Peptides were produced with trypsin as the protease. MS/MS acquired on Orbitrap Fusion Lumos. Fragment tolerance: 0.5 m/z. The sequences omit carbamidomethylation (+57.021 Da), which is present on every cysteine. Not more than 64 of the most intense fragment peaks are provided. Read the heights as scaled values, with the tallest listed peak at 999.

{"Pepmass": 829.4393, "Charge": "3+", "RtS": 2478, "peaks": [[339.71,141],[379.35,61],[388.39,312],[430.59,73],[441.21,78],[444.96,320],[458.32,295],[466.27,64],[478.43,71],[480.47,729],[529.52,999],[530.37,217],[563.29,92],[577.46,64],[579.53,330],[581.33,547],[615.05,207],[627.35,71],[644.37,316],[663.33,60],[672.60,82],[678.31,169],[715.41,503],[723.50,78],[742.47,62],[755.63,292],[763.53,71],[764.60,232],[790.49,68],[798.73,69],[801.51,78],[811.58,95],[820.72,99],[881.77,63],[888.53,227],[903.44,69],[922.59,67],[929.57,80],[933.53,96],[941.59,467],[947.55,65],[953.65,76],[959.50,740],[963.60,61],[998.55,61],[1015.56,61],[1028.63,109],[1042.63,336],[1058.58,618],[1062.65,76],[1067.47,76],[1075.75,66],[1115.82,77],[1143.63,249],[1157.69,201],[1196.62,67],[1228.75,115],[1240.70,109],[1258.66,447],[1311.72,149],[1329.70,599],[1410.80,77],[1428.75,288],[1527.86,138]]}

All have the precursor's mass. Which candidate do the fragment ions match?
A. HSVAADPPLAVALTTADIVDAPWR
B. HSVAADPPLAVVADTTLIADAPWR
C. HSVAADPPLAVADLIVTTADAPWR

Candidate B. b and y ions matched to peaks: 20 for A, 28 for B and 18 for C.

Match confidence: 99%
Marked peaks: 339.71 (b7^2), 388.39 (b8^2), 441.21 (y3-NH3), 444.96 (b9^2), 458.32 (y3), 466.27 (b5), 480.47 (b10^2), 529.52 (y4), 530.37 (y4 13C), 563.29 (b6-H2O), 579.53 (b12^2), 581.33 (b6), 615.05 (b13^2), 627.35 (y5-NH3), 644.37 (y5), 672.60 (b14^2), 678.31 (b7), 715.41 (y6), 755.63 (y14-H2O^2), 764.60 (y14^2 or b16-H2O^2), 888.53 (b9), 941.59 (y8), 953.65 (y18^2), 959.50 (b10), 1042.63 (y9), 1058.58 (b11), 1143.63 (y10), 1157.69 (b12), 1228.75 (b13), 1240.70 (y11-H2O), 1258.66 (y11), 1311.72 (y12-H2O), 1329.70 (y12), 1410.80 (y13-H2O), 1428.75 (y13), 1527.86 (y14)